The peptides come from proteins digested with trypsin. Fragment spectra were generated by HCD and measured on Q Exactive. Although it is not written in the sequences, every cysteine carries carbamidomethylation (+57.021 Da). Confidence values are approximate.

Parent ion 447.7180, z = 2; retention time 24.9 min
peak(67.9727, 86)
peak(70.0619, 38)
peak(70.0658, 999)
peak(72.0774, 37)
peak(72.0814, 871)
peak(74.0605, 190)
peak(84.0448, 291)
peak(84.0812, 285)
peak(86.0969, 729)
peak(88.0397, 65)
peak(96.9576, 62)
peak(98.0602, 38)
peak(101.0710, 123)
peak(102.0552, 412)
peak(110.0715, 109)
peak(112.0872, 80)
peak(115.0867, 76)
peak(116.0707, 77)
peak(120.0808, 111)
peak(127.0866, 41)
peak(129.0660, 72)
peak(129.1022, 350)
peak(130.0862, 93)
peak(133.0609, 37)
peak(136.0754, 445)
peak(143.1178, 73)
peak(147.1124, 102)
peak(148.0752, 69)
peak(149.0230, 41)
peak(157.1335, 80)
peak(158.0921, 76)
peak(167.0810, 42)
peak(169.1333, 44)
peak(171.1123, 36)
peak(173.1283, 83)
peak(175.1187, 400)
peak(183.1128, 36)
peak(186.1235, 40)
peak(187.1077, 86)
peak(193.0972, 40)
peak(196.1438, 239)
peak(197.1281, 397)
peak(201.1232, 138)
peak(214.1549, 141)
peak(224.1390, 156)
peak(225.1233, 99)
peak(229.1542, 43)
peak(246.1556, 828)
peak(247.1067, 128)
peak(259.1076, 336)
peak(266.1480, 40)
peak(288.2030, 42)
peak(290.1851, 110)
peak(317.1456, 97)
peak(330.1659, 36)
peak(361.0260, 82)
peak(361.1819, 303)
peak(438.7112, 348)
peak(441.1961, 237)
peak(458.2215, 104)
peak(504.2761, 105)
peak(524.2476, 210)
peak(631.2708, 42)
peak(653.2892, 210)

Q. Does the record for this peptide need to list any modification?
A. Yes, specifically deamidation on N5.

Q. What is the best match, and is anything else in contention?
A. QLEYN(+0.98)AR
Conf.: 99%
Other possibilities: none

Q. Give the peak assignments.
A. 175.1187 is y1 | 246.1556 is y2 | 361.1819 is y3 | 524.2476 is y4 | 653.2892 is y5 | 158.0921 is y1-NH3 | 224.1390 is b2-H2O | 225.1233 is b2-NH3 | 631.2708 is b5-H2O | 101.0710 is a1 | 214.1549 is a2 | 438.7112 is parent-H2O(2+) | 84.0448 is immonium E-H2O | 86.0969 is immonium L/I | 102.0552 is immonium E | 112.0872 is immonium R-NH3 | 136.0754 is immonium Y